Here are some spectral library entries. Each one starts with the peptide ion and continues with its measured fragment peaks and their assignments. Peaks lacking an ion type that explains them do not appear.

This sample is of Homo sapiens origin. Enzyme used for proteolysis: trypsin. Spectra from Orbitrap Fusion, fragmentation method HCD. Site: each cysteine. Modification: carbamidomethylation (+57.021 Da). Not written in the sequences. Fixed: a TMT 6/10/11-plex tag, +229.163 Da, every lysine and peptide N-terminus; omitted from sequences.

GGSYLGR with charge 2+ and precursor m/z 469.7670
112.087 147 Imm-R-NH3
136.076 198 Imm-Y
158.092 339 y1-NH3
175.119 709 y1
215.114 264 y2-NH3
230.170 526 whole tag
232.140 78 y2
287.192 44 b1
328.197 76 y3-NH3
344.213 57 b2
403.250 51 a3
413.234 44 b3-H2O
431.245 345 b3
460.761 154 parent-H2O^2
508.288 59 y4
566.314 272 a4
576.297 50 b4-H2O
594.309 999 b4
652.340 93 y6
679.399 174 a5
707.393 459 b5
764.420 355 b6
Match confidence: 99%

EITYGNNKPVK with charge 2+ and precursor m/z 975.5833
230.170 894 whole tag
331.218 143 a1
359.213 613 b1
376.276 519 y1
444.302 149 a2
472.297 447 b2
555.337 50 b3-H2O
572.397 999 y3
573.345 401 b3
579.374 56 y6^2
607.884 72 y7^2
689.419 85 y8^2
689.889 255 b8^2
708.413 82 a4
718.396 50 b4-H2O
736.408 220 b4
739.940 132 y9^2
787.953 202 b10^2
793.430 129 b5
796.483 201 y10^2
907.476 184 b6
929.657 215 y4
966.582 290 parent-H2O^2
967.076 934 parent-NH3^2
1021.512 150 b7
1043.699 167 y5
1157.740 92 y6
1214.762 398 y7
1350.778 173 a8
1377.824 236 y8
1378.781 509 b8
1478.874 316 y9
1546.893 71 a10
1574.898 164 b10
1591.953 171 y10
Match confidence: 99%

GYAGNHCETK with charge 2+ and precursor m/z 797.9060
230.170 555 whole tag
287.191 119 b1
376.276 164 y1
422.260 116 a2
450.254 202 b2
477.322 257 y2
493.298 55 a3
521.291 159 b3
578.313 90 b4
606.365 194 y3
692.356 278 b5
766.402 507 y4
788.901 548 parent-H2O^2
789.398 999 parent-NH3^2
801.421 108 a6
829.417 253 b6
903.456 306 y5
961.448 71 a7
989.447 117 b7
1017.498 105 y6
1074.522 208 y7
1118.489 203 b8
1145.553 218 y8
1219.545 73 b9
1308.622 105 y9
Match confidence: 99%

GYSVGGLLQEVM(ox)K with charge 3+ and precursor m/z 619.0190
102.055 220 Imm-E
230.170 314 whole tag
376.275 724 y1
459.313 313 y2-CH4SO
523.311 467 y2
558.381 254 y3-CH4SO
622.379 174 y3
636.358 146 b4
687.423 222 y4-CH4SO
750.398 924 b6
815.484 117 y5-CH4SO
863.483 999 b7
879.479 163 y5
976.570 318 b8
Match confidence: 99%